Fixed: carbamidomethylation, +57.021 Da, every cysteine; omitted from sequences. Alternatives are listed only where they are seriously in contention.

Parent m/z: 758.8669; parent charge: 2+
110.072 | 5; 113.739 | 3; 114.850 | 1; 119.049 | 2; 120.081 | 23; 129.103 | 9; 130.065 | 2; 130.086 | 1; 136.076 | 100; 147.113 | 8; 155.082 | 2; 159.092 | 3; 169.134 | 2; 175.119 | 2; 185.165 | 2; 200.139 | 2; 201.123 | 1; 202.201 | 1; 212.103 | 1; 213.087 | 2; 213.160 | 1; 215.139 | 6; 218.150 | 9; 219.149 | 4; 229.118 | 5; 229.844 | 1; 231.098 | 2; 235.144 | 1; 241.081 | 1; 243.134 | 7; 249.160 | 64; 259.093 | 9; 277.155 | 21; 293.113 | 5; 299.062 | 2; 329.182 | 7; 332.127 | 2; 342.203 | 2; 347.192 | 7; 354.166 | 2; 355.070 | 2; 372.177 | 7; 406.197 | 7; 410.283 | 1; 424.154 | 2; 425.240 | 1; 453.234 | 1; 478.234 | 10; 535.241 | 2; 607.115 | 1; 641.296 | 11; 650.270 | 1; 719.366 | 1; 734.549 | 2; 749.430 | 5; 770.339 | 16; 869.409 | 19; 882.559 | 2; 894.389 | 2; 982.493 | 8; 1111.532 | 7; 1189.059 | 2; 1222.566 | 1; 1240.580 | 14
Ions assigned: 129.103 (y1-H2O), 130.086 (y1-NH3), 136.076 (imm. Y), 147.113 (y1), 185.165 (internal LV-CO), 200.139 (y2-H2O), 201.123 (y2-NH3), 213.160 (internal LV), 215.139 (internal LE-CO), 218.150 (y2), 229.118 (internal VE), 231.098 (internal EE-CO), 241.081 (internal EE-H2O), 243.134 (internal LE), 249.160 (a2), 259.093 (internal EE), 277.155 (b2), 293.113 (internal EY), 329.182 (y3-H2O), 332.127 (internal MEA), 342.203 (internal ELV), 347.192 (y3), 354.166 (internal LEE-H2O), 372.177 (internal LEE), 406.197 (b3), 424.154 (internal EYM), 478.234 (y4), 535.241 (b4), 641.296 (y5), 770.339 (y6), 869.409 (y7), 982.493 (y8), 1111.532 (y9), 1222.566 (y10-H2O), 1240.580 (y10)
Putative IDs: {"YLEELVEYMEAK": "99%"}
Calculated mass: 1515.7167 Da
Share of listed intensity explained: 83%

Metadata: Proteins were subjected to digestion with trypsin. Spectra from Q Exactive.